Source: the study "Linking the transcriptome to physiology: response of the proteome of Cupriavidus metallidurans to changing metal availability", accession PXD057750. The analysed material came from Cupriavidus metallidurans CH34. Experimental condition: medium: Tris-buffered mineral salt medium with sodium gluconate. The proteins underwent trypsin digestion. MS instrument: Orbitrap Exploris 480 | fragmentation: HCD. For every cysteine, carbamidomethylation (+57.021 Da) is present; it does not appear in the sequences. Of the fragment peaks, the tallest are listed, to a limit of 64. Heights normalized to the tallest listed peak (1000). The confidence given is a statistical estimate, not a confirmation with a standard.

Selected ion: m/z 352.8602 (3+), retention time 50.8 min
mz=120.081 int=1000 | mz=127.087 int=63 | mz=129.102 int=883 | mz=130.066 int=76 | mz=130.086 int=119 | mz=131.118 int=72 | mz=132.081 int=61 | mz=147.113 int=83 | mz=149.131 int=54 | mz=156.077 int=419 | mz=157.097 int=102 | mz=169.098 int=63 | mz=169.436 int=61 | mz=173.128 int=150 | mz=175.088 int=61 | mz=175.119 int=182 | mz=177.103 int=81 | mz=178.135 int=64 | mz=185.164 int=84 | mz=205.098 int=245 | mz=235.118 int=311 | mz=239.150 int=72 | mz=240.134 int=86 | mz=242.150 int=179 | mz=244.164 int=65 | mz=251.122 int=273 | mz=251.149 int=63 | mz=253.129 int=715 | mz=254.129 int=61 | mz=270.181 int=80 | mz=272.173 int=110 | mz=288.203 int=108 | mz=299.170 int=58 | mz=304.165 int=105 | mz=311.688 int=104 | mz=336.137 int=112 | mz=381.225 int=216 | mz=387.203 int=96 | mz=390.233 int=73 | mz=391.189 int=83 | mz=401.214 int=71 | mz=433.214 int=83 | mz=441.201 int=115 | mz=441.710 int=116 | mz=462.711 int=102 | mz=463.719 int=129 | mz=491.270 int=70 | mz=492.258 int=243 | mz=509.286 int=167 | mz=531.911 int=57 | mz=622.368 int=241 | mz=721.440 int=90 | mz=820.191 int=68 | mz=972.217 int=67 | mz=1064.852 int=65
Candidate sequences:
1. MFGVLQKPH (99%)
Modified residues: none
Formula: C49H77N13O11S
Theoretical neutral mass: 1055.5586 Da
Mass error: +0.1 ppm
Matched intensity: 66%
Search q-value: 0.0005
Protein match: UDP-N-acetylmuramoylalanine--D-glutamate ligase (murD, Q1LIM4)
Residues: 1-9
Species: Cupriavidus metallidurans
Order not fixed by the main ion series: M1-G3
Annotated peaks: imm(F) 120.081, internal GV-28 129.102, y1 156.077, internal GV 157.097, internal FG-28 177.103, internal FG 205.098, y2-18 235.118, internal LQ 242.150, a2 251.122, y2 253.129, internal GVL 270.181, internal FGV 304.165, y5^2+ 311.688, b3 336.137, y3 381.225, y4-18 491.270, y4-17 492.258, y4 509.286, y5 622.368, y6 721.440